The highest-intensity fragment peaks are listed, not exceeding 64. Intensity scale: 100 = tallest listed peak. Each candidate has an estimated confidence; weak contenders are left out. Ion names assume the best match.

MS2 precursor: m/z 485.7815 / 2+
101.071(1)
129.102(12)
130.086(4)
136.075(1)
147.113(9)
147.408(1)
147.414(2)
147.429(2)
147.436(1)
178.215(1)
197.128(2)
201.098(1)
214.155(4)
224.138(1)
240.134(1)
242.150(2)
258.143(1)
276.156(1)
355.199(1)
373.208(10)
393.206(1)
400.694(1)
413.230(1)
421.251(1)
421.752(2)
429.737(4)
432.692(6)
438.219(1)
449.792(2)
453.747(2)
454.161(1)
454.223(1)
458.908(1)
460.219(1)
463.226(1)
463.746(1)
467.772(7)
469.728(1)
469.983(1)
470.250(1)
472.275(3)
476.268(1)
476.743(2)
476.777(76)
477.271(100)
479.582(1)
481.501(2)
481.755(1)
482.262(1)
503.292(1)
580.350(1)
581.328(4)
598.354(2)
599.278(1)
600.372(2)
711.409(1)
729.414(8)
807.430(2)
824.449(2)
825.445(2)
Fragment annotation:
y1 +K 147.11
y2 +E 276.16
y3 +P 373.21
y4 +V 472.28
y5 +K 600.37
y6 +E 729.41
y7^2 +L 421.75
b2 +QL 242.15
b5 +EKV 598.35
b7 +PE 824.45
y1-18 129.10
y1-17 130.09
y2-18 258.14
y3-18 355.20
y6-18 711.41
b2-18 224.14
b4-17 482.26
b5-18 580.35
b5-17 581.33
b7-17 807.43
a1 101.07
a2 214.16
precursor-18^2 476.78
precursor-17^2 477.27
int. VP 197.13
Matches:
#1 QLEKVPEK	0.99
PTMs: none
Calculated mass: 969.5495 Da
Share of listed intensity explained: 80%

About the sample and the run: Sample details: run type: standard. Ions fragmented via HCD. These are synthetic peptides, not a digest.